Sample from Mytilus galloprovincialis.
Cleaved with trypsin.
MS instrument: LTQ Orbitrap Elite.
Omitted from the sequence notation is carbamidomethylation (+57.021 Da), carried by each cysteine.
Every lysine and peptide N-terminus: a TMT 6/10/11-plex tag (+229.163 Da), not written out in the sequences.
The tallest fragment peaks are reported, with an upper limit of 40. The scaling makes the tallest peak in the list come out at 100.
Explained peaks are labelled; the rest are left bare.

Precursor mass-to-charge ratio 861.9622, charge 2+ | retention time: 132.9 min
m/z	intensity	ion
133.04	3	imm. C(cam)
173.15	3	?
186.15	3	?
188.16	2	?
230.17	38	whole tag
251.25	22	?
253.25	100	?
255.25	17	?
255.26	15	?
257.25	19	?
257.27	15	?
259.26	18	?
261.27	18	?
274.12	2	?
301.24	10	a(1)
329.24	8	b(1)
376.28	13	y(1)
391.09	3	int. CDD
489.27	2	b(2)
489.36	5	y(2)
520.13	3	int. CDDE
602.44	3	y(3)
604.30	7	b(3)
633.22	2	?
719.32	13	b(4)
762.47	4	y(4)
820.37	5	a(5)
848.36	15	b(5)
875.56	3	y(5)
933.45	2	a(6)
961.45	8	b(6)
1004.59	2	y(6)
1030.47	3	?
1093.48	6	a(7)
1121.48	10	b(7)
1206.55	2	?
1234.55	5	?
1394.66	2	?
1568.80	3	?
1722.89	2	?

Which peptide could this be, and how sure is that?
VCDDELCLIK - 0.99

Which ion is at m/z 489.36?
The ion y(2) accounts for m/z 489.36: the last 2 residues (IK), charge 1+.

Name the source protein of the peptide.
T-complex protein 1 subunit alpha (MGAL_10B085441, A0A8B6DIG2), residues 367 to 376.

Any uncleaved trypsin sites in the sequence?
Zero.